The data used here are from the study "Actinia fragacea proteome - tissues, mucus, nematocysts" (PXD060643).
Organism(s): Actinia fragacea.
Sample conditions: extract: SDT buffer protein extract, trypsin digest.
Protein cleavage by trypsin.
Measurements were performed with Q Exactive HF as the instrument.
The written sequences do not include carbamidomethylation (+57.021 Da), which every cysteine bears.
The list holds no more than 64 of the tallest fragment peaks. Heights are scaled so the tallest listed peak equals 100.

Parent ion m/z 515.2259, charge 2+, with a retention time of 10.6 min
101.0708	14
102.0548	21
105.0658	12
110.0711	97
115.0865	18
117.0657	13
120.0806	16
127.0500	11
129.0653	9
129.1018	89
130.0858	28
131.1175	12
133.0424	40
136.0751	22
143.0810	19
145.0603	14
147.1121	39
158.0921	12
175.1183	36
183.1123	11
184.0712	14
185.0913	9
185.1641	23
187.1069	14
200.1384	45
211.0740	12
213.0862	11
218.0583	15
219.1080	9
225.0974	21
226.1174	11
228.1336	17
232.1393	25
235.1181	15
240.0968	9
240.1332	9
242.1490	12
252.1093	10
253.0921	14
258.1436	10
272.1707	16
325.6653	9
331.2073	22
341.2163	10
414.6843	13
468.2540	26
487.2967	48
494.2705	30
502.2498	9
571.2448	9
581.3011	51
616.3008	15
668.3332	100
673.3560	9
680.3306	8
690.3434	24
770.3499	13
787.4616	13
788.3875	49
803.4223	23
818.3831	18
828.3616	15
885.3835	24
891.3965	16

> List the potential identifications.
GSGCSSYVGR [secure]

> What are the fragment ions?
a2 (117.0657), b2-H2O (127.0500), imm. C(cam) (133.0424), imm. Y (136.0751), b2 (145.0603), y1-NH3 (158.0921), y1 (175.1183), b3-H2O (184.0712), y2 (232.1393), y6-H2O^2+ (325.6653), y3 (331.2073), y7^2+ (414.6843), y4 (494.2705), y5 (581.3011), y6 (668.3332), y7 (828.3616), y8 (885.3835)

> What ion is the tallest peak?
m/z 668.3332 represents y6, namely the last 6 residues (SSYVGR), charge 1+.

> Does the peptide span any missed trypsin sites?
It has none.

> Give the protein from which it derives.
Metalloendopeptidase (LOC116306207, A0A6P8J3F8, Actinia tenebrosa), residues 115 to 124.

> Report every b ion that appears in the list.
b2.